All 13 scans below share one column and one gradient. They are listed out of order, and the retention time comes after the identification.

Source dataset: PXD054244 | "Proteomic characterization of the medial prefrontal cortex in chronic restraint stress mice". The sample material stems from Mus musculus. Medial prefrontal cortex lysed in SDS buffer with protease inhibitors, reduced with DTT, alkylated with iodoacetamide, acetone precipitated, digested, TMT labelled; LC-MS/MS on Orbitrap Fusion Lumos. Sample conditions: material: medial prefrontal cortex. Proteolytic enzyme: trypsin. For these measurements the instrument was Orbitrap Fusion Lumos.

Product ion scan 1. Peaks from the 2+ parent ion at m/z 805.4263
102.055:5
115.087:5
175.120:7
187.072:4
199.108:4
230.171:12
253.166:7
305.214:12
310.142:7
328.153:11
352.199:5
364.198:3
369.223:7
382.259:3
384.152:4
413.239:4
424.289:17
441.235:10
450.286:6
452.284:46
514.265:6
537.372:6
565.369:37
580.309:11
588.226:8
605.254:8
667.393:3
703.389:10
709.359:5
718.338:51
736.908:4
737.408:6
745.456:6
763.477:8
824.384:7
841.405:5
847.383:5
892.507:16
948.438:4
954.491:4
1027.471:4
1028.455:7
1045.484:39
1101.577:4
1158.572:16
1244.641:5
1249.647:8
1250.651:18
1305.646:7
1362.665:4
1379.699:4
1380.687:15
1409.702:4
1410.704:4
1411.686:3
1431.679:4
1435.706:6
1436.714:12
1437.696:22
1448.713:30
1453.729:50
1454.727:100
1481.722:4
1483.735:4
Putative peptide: (+304.21)-FLPTELREDEG
ID confidence: 0.99
Fragment matches: {"imm(E)": 102.06, "y2-H2O": 187.07, "intact tag": 305.21, "int(PTE-H2O)": 310.14, "int(PTE)": 328.15, "a1": 424.29, "int(LPTE)": 441.24, "b1": 452.28, "int(LRED)": 514.27, "a2": 537.37, "b2": 565.37, "y5-NH3": 588.23, "y5": 605.25, "b9(2+)": 703.39, "y6": 718.34, "b4-H2O": 745.46, "b4": 763.48, "y7": 847.38, "b5": 892.51, "y8": 948.44, "y9-H2O": 1027.47, "y9-NH3": 1028.46, "y9": 1045.48, "y10": 1158.57}
Retention time: 43.2 min

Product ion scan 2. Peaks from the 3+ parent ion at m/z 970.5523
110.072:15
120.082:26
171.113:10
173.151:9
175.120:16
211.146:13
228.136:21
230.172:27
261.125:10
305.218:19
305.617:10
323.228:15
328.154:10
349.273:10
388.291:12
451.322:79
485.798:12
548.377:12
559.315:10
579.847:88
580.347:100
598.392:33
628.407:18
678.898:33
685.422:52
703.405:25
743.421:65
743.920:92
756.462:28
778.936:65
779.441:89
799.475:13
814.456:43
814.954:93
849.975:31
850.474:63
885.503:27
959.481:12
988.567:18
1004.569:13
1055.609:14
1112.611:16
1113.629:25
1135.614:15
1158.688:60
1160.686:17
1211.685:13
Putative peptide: (+304.21)-RLAPITSDPTEAAAVGAVEASFK(+304.21)
ID confidence: 0.99
Fragment matches: {"imm(F)": 120.08, "int(AV)": 171.11, "int(PI)": 211.15, "int(AVG)": 228.14, "intact tag": 305.22, "b3(2+)": 323.23, "int(PTE)": 328.15, "y1": 451.32, "b8(2+)": 579.85, "b8(2+) isotope": 580.35, "y2": 598.39, "b3-NH3": 628.41, "b10(2+)": 678.90, "y3": 685.42, "b11(2+)": 743.42, "b11(2+) isotope": 743.92, "y4": 756.46, "b12(2+)": 778.94, "b12(2+) isotope": 779.44, "b13(2+)": 814.46, "b14(2+)": 849.98, "b14(2+) isotope": 850.47, "y5": 885.50, "b18-NH3(2+)": 1004.57, "y7": 1055.61, "b8": 1158.69}
Retention time: 49.4 min

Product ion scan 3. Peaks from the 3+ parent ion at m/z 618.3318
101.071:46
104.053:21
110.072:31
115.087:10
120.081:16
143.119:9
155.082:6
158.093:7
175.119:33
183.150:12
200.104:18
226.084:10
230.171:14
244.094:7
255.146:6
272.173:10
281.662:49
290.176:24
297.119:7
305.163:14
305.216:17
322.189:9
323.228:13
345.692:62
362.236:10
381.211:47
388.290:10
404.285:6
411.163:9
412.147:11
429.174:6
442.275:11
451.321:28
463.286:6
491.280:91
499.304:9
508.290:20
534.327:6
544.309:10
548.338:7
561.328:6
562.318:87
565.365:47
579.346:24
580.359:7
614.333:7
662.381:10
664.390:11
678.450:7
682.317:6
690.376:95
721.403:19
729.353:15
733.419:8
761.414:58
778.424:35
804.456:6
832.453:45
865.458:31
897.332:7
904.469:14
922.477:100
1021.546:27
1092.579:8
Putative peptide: (+304.21)-GEAQAAVGSGGGVSVFR
ID confidence: 0.90
Fragment matches: {"imm(Q)": 101.07, "imm(F)": 120.08, "y1-NH3": 158.09, "y1": 175.12, "int(AQ)": 200.10, "y2-NH3": 305.16, "intact tag": 305.22, "y2": 322.19, "b1": 362.24, "a2": 463.29, "b2": 491.28, "y4": 508.29, "a3": 534.33, "b3-H2O": 544.31, "b3": 562.32, "a4": 662.38, "b4": 690.38, "y7": 721.40, "a5": 733.42, "b5": 761.41, "y8": 778.42, "a6": 804.46, "b6": 832.45, "y9": 865.46, "y10-H2O": 904.47, "y10": 922.48, "y11": 1021.55, "y12": 1092.58}
Retention time: 34.1 min

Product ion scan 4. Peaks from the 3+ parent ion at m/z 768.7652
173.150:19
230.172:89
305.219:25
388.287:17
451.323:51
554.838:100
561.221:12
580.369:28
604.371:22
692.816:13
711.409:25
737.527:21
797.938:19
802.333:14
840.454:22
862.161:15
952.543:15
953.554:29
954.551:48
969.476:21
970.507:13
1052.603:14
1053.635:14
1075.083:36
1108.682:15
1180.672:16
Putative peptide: (+304.21)-K(+304.21)QQDVQEEMEK(+304.21)
ID confidence: 0.99
Fragment matches: {"intact tag": 305.22, "y1": 451.32, "b4(2+)": 554.84, "y2": 580.37, "b5(2+)": 604.37, "y3": 711.41, "b1": 737.53, "y4": 840.45, "b4": 1108.68}
Retention time: 27.6 min

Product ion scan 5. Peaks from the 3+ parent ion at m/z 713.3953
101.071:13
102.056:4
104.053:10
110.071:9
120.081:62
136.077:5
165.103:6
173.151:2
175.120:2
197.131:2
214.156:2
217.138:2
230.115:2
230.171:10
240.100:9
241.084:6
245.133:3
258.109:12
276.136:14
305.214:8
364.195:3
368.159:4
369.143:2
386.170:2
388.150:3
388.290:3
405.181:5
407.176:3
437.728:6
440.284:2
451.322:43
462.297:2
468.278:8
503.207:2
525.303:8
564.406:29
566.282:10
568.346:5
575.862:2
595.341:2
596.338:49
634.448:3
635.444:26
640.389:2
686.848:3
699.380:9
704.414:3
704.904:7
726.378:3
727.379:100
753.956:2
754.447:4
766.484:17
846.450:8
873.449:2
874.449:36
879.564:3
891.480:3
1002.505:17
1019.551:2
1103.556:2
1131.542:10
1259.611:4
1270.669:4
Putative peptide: (+304.21)-YGAMFQEQLMALK(+304.21)
ID confidence: 0.99
Fragment matches: {"imm(Q)": 101.07, "imm(E)": 102.06, "imm(M)": 104.05, "imm(F)": 120.08, "imm(Y)": 136.08, "int(LM-CO)": 217.14, "int(QE-CO)": 230.12, "int(QE-H2O)": 240.10, "int(LM)": 245.13, "int(QE)": 258.11, "int(FQ)": 276.14, "intact tag": 305.21, "int(QEQ-H2O)": 368.16, "int(QEQ)": 386.17, "int(FQE)": 405.18, "int(MFQ)": 407.18, "y5(2+)": 440.28, "y1": 451.32, "b1": 468.28, "b2": 525.30, "y2": 564.41, "a3": 568.35, "b3": 596.34, "y3": 635.44, "a4": 699.38, "b4": 727.38, "y4": 766.48, "a5": 846.45, "b5": 874.45, "y5": 879.56, "b6": 1002.51, "a7": 1103.56, "b7": 1131.54, "b8": 1259.61}
Retention time: 55.7 min

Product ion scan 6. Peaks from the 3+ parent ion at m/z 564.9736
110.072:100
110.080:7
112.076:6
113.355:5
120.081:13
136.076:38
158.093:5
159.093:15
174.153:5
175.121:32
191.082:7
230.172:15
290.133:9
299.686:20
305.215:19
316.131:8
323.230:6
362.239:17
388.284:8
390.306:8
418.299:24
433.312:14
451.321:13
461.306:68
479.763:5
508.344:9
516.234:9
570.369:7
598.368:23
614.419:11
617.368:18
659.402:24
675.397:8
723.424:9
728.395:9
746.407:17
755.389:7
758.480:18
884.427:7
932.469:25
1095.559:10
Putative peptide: (+304.21)-GVHYWELTIDR
ID confidence: 0.99
Fragment matches: {"imm(H)": 110.07, "imm(Y)": 136.08, "y1-NH3": 158.09, "imm(W)": 159.09, "y1": 175.12, "b3(2+)": 299.69, "intact tag": 305.22, "int(WE)": 316.13, "b1": 362.24, "a2": 433.31, "b2": 461.31, "a3": 570.37, "b3": 598.37, "y5": 617.37, "y6-H2O": 728.40, "y6": 746.41, "y7": 932.47, "y8": 1095.56}
Retention time: 40.5 min

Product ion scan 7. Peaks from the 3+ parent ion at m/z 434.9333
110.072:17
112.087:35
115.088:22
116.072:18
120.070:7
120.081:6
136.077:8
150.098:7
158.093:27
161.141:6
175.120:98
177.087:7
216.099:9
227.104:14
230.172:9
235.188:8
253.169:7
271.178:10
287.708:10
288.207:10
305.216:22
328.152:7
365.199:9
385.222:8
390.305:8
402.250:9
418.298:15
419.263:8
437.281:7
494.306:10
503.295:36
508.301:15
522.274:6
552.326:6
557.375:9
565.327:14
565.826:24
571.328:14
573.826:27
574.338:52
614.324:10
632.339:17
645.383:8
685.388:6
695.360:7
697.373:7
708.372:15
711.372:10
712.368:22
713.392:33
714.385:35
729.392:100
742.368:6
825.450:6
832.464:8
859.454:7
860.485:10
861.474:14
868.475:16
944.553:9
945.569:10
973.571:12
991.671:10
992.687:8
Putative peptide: (+304.21)-LRPETNLR
ID confidence: 0.99
Fragment matches: {"imm(R-NH3)": 112.09, "y1-NH3": 158.09, "y1": 175.12, "int(TN)": 216.10, "int(PE)": 227.10, "y2-NH3": 271.18, "b2(2+)": 287.71, "y2": 288.21, "intact tag": 305.22, "int(PET)": 328.15, "y6(2+)": 365.20, "y3-NH3": 385.22, "a1": 390.31, "y3": 402.25, "b1": 418.30, "y4": 503.30, "b6(2+)": 508.30, "b2-NH3": 557.38, "y5-H2O": 614.32, "y5": 632.34, "y6-H2O": 711.37, "y6-NH3": 712.37, "y6": 729.39, "y7-NH3": 868.48}
Retention time: 22.8 min

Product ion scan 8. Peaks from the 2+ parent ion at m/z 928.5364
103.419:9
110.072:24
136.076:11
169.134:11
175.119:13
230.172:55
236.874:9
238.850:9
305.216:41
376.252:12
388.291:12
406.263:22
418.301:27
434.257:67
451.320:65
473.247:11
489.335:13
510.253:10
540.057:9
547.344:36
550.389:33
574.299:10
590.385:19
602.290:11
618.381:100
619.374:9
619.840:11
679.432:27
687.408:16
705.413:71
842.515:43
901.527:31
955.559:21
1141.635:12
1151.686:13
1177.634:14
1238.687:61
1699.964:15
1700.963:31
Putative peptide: (+304.21)-ELASPVFEEVK(+304.21)
ID confidence: 0.99
Fragment matches: {"intact tag": 305.22, "a1": 406.26, "b1": 434.26, "y1": 451.32, "b2": 547.34, "y2": 550.39, "a3": 590.39, "b3": 618.38, "y8(2+)": 619.84, "y3": 679.43, "b4-H2O": 687.41, "b4": 705.41, "b6": 901.53, "y5": 955.56, "y7": 1151.69, "b8": 1177.63, "y8": 1238.69}
Retention time: 44.4 min

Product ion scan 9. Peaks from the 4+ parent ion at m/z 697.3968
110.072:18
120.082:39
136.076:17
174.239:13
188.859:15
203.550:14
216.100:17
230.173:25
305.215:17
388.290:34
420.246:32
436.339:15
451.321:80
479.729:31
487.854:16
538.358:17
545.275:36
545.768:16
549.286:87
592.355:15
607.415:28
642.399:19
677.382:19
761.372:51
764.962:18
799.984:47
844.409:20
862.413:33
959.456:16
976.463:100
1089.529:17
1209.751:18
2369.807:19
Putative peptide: (+304.21)-DEPDTNLVALMK(+304.21)EDGVK(+304.21)
ID confidence: 0.99
Fragment matches: {"int(TN)": 216.10, "intact tag": 305.22, "b1": 420.25, "y1": 451.32, "b2": 549.29, "y3": 607.42, "y6(2+)": 642.40, "int(K(+304.21)ED)": 677.38, "b4": 761.37, "y9(2+)": 799.98, "b5-H2O": 844.41, "b5": 862.41, "b6": 976.46, "b7": 1089.53}
Retention time: 47.9 min

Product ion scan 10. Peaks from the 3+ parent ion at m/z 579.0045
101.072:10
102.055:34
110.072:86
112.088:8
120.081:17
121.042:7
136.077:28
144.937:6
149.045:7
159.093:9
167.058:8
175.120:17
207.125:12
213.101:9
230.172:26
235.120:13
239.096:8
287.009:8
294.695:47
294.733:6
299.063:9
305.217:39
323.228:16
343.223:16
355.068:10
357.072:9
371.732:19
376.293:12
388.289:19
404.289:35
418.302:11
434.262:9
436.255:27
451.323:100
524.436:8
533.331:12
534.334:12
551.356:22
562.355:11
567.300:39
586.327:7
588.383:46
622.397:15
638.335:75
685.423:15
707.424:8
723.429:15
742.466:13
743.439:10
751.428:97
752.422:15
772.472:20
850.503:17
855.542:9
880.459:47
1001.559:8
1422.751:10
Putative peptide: (+304.21)-MMALELGPHK(+304.21)
ID confidence: 0.99
Fragment matches: {"imm(E)": 102.06, "imm(H)": 110.07, "int(PH-CO)": 207.13, "int(PH)": 235.12, "y2(2+)": 294.70, "intact tag": 305.22, "y3(2+)": 343.22, "y4(2+)": 371.73, "b1": 436.26, "y1": 451.32, "b2": 567.30, "y2": 588.38, "b3": 638.34, "a4": 723.43, "y4": 742.47, "b4": 751.43, "y5": 855.54, "b5": 880.46}
Retention time: 39.8 min

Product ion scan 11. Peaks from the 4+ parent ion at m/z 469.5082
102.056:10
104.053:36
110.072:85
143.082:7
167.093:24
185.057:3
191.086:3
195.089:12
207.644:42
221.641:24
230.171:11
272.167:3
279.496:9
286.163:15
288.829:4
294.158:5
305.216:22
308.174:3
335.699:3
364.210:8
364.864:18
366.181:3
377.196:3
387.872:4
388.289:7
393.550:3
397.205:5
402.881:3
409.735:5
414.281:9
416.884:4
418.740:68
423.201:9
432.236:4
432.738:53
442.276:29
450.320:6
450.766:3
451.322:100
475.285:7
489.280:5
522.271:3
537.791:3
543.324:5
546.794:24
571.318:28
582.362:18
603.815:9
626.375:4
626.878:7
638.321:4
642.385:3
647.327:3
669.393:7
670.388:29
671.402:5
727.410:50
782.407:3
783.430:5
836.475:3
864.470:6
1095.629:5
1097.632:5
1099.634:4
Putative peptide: (+304.21)-HEVGHIDNSMK(+304.21)
ID confidence: 0.99
Fragment matches: {"imm(E)": 102.06, "imm(M)": 104.05, "imm(H)": 110.07, "int(GH-CO)": 167.09, "int(GH)": 195.09, "b1(2+)": 221.64, "b2(2+)": 286.16, "b5(3+)": 288.83, "int(VGH)": 294.16, "intact tag": 305.22, "int(GHI)": 308.17, "b3(2+)": 335.70, "b4(2+)": 364.21, "b7(3+)": 364.86, "int(HID)": 366.18, "b8(3+)": 402.88, "a1": 414.28, "int(EVGH)": 423.20, "b5(2+)": 432.74, "b1": 442.28, "y1": 451.32, "b6(2+)": 489.28, "b7-H2O(2+)": 537.79, "a2": 543.32, "b7(2+)": 546.79, "b2": 571.32, "y2": 582.36, "b8(2+)": 603.82, "b9-H2O(2+)": 638.32, "b9(2+)": 647.33, "y3": 669.39, "b3": 670.39, "b4": 727.41, "a5": 836.48, "b5": 864.47}
Retention time: 22.0 min

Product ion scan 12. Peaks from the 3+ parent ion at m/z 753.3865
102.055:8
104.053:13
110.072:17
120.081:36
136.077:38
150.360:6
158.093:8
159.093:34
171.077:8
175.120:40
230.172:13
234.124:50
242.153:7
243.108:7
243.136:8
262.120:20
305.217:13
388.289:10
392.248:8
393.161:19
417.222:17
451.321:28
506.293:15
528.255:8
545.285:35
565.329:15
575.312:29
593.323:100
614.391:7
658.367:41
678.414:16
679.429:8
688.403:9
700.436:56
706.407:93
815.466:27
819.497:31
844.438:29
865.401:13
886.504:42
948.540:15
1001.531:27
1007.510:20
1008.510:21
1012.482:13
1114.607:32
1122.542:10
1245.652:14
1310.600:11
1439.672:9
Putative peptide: (+304.21)-SNSLLESTDYWLQNQR
ID confidence: 0.99
Fragment matches: {"imm(E)": 102.06, "imm(Y)": 136.08, "y1-NH3": 158.09, "imm(W)": 159.09, "y1": 175.12, "int(LQ)": 242.15, "int(QN)": 243.11, "int(LE)": 243.14, "intact tag": 305.22, "b1": 392.25, "y3": 417.22, "b2": 506.29, "y4-NH3": 528.26, "y4": 545.29, "a3": 565.33, "b3-H2O": 575.31, "b3": 593.32, "y5": 658.37, "a4": 678.41, "b4-H2O": 688.40, "b4": 706.41, "b5": 819.50, "y6": 844.44, "b6": 948.54, "y7": 1007.51, "y7 isotope": 1008.51, "y8": 1122.54, "y10": 1310.60, "y11": 1439.67}
Retention time: 50.8 min

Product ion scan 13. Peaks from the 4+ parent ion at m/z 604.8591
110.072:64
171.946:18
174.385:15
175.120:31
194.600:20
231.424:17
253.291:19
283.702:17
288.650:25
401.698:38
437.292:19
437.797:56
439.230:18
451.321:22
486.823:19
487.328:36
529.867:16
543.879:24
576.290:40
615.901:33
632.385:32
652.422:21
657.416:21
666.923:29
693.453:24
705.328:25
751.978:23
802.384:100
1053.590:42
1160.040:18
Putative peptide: (+304.21)-K(+304.21)HVLSGTLGIPEHTYR
ID confidence: 0.99
Fragment matches: {"imm(H)": 110.07, "y1": 175.12, "y4(2+)": 288.65, "y6(2+)": 401.70, "b2(2+)": 437.80, "y3": 439.23, "b3(2+)": 487.33, "y4": 576.29, "b6(2+)": 615.90, "b7-H2O(2+)": 657.42, "y5": 705.33, "y6": 802.38}
Retention time: 30.0 min